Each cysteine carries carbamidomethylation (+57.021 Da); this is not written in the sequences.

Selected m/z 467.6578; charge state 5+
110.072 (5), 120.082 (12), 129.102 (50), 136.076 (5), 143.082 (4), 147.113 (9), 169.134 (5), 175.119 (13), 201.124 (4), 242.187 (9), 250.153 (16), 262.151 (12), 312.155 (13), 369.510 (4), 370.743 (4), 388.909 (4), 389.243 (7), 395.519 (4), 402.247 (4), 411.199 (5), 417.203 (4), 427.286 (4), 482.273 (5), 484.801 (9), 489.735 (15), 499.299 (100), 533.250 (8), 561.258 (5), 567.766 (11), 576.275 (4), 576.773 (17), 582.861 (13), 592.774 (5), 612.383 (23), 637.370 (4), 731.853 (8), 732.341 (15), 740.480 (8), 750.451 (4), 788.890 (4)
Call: QDGKKDVSHSSPVDLKIPQVR picked at isotope +1
Conf.: high
Not ruled out: none close
PTMs: none
Share of listed intensity explained: 68%
Cleavages seen: 8 of 20
Protein: Ligand-dependent corepressor (LCOR, Q96JN0)
Residues: 239-259
Order not shown by the fragments: Q1-S11, P12-V13, Q19-V20
Identified fragments:
| m/z | ion |
|---|---|
| 175.119 | y(1) |
| 402.247 | y(3) |
| 499.299 | y(4) |
| 250.153 | y(4) 2+ |
| 612.383 | y(5) |
| 740.480 | y(6) |
| 370.743 | y(6) 2+ |
| 427.286 | y(7) 2+ |
| 484.801 | y(8) 2+ |
| 582.861 | y(10) 2+ |
| 388.909 | y(10) 3+ |
| 482.273 | y(4)-NH3 |
| 411.199 | b(4)-H2O |
| 489.735 | b(9)-NH3 2+ |
| 533.250 | b(10)-NH3 2+ |
| 576.275 | b(11)-H2O 2+ |
| 576.773 | b(11)-NH3 2+ |
| 731.853 | b(14)-H2O 2+ |
| 732.341 | b(14)-NH3 2+ |
| 788.890 | b(15)-NH3 2+ |
| 242.187 | int. LK |
| 312.155 | int. PVD |
| 110.072 | immonium H |
| 389.243 | y(10) 3+ isotope |

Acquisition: Organism of origin: Homo sapiens. Protease for the digest: trypsin. Ions fragmented via HCD.